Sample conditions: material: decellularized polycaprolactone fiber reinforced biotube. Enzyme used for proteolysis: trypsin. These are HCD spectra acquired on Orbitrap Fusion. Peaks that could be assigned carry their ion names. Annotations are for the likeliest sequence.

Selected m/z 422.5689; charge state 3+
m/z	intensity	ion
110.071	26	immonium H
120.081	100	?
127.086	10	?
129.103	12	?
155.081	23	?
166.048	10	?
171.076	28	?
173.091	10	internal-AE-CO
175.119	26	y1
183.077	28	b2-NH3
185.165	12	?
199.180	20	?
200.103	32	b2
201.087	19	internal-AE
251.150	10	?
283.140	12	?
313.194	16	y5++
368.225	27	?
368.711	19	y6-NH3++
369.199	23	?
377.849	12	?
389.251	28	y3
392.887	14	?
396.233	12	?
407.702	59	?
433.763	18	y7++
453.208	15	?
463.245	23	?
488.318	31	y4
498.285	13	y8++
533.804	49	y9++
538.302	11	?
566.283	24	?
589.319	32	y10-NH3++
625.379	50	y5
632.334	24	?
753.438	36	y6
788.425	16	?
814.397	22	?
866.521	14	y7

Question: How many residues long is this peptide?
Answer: A total of 11 residues.

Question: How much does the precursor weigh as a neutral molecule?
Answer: The calculation (m/z − 1.00728) × 3 returns 1264.685 Da.

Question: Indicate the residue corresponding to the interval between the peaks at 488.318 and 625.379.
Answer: The gap comes to 137.061. The residue that fits is histidine (H), residue mass 137.059.

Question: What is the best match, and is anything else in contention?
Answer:
- AQAEIQHVLTR	very strong

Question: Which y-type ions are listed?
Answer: y1, y3, y4, y5, y6, y7, y8 and y9.

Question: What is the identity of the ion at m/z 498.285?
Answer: Peak m/z 498.285 -> y8++: the last 8 residues (EIQHVLTR), charge 2+.